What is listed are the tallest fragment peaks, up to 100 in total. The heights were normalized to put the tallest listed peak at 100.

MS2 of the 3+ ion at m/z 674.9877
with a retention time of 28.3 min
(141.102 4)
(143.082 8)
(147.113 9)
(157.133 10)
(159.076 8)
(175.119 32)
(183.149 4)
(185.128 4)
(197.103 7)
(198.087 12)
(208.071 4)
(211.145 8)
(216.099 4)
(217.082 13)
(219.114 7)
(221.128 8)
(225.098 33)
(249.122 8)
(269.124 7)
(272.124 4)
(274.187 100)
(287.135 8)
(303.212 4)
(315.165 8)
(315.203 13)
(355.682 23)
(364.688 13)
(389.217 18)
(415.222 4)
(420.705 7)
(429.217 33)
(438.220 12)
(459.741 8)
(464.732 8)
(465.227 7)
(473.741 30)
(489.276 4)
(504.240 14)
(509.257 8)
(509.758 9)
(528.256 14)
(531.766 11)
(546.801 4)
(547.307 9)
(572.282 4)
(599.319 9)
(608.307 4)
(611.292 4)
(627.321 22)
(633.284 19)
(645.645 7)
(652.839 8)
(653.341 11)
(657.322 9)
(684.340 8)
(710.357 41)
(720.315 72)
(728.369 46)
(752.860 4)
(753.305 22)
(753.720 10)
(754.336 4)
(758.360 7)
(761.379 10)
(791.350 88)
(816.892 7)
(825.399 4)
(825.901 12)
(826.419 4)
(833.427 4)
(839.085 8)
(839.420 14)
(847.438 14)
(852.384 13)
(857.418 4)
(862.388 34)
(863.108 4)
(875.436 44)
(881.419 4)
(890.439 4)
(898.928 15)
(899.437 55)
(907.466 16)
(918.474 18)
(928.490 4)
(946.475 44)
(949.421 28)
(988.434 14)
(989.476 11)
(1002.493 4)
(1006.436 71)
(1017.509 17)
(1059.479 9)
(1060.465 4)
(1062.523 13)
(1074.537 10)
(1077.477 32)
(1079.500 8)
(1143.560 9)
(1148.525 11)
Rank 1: ARGENVTFAAGSAASEDDVR
Assignment confidence: 99%
Modified residues: none; Calculated monoisotopic mass: 2021.9403 Da; Precursor mass error: +0.5 ppm; Matched intensity: 69%; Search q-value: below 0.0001; Protein match: Oxidoreductase, short-chain dehydrogenase/reductase (FRAAL4026, Q0RIK0); Residues: 54-73; Protein's organism: Frankia alni
Annotated peaks:
143.08 → int. AA
159.08 → int. SA
175.12 → y1
198.09 → int. AGS-H2O
216.10 → int. AGS
217.08 → int. SE
219.11 → int. FA
221.13 → int. TF-CO
249.12 → int. TF
274.19 → y2
287.14 → int. AAGS
315.17 → int. NVT
355.68 → b7-H2O++
364.69 → b7++
389.22 → y3
429.22 → b8-H2O++
438.22 → b8++
464.73 → b9-H2O++
465.23 → b9-NH3++
473.74 → b9++
504.24 → y4
509.26 → b10++
509.76 → b10++ isotope
528.26 → b5
572.28 → b12-H2O++
627.32 → b6
633.28 → y5
710.36 → b7-H2O
720.32 → y6
728.37 → b7
791.35 → y7
847.44 → a8
857.42 → b8-H2O
862.39 → y8
875.44 → b8
918.47 → a9
946.48 → b9
949.42 → y9
988.43 → y10-H2O
1006.44 → y10
1017.51 → b10
1059.48 → y11-H2O
1074.54 → b11
1077.48 → y11
1143.56 → b12-H2O
1148.53 → y12

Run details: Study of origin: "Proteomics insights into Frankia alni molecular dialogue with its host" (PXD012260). Source organism: Frankia alni ACN14a. Sample conditions: strain: ACN14a. The digestion used trypsin. Acquisition instrument: Q Exactive.